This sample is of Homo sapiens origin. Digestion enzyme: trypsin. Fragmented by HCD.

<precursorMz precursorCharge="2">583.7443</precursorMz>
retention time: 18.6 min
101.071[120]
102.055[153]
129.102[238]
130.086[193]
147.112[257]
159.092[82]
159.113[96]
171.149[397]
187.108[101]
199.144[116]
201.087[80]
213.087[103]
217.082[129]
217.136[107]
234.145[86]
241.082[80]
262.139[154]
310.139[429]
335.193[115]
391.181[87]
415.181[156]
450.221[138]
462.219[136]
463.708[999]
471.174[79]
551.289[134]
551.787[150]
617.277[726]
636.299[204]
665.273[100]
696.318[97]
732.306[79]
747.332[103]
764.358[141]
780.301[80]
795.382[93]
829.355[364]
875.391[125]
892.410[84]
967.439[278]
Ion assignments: y1 +K 147.112, y2 +D 262.139, y3 +E 391.181, y5 +PE 617.277, y6 +D 732.306, y7 +P 829.355, y7++ 415.181, y8++ +P 463.708, b2 +(pyro)-QE 241.082, y1-H2O 129.102, y1-NH3 130.086, a2 213.087, a3 310.139, internal-DPEE 471.174, internal-PPDPEE 665.273, immonium Q 101.071, immonium E 102.055
First choice: (pyro)-QEPPDPEEDK, probability 99%
Modified residues: cyclisation to pyroglutamate on the N-terminus
Molecular formula: C49H71N11O22
Backbone bonds with an ion: 7 of 9
From protein: Methyl-CpG-binding domain protein 1 (MBD1, Q9UIS9)
Location: 539-548
Stretches of unproven order: Q1-E2, P6-E7
Apparently also in the isolation window: VSEEAESQQQWDTSK, 3+, precursor 584.59. Ions: b2 187.108, y2 234.145, y3 335.193, y4 450.221, y5 636.299, y6 764.358, y7 892.410